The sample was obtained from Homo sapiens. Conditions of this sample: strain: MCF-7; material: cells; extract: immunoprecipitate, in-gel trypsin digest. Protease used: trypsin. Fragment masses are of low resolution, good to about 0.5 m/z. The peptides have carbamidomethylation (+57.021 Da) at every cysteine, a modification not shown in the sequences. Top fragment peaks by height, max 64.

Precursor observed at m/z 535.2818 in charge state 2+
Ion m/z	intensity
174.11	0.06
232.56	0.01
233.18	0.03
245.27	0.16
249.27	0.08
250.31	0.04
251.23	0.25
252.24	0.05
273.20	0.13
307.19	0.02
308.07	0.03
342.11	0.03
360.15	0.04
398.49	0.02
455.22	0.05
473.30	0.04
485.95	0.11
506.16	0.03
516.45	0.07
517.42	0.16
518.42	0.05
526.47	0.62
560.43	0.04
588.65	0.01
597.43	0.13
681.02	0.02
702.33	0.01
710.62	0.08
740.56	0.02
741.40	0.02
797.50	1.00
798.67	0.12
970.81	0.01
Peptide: no peptide assigned
Precursor neutral mass: 1068.549 Da